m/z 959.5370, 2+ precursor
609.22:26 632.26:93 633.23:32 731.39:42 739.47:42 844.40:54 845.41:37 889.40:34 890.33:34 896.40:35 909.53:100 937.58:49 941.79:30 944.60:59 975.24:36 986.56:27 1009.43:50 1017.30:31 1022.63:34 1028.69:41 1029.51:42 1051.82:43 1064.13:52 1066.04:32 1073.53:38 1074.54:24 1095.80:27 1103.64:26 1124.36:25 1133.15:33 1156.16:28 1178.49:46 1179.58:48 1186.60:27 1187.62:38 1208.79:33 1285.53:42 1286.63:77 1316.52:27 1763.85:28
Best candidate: (tmt)-SYETWIGIYTVK(tmt)
ID confidence: good, 85%
Mods: a TMT 6/10/11-plex tag on the N-terminus and a TMT 6/10/11-plex tag on K12; Theoretical neutral mass: 1917.0653 Da; Mass error: -3.1 ppm; Matched intensity: 23%; Bonds covered: 5 of 11; Species: Homo sapiens; Observed mass: 1917.059 Da; Order taken from the database: S1-E3, G7-I8, Y9-K12
Interpreted peaks: 609.22: b3 | 739.47: y4 | 896.40: b5 | 909.53: y6 | 1009.43: b6 | 1022.63: y7 | 1179.58: b8 | 1208.79: y8

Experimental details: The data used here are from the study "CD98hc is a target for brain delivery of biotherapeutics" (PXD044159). The analysed material came from Homo sapiens. Digested with trypsin. Run on Orbitrap Fusion, fragmented with CID. The fragment scans are low resolution (about ±0.5 m/z).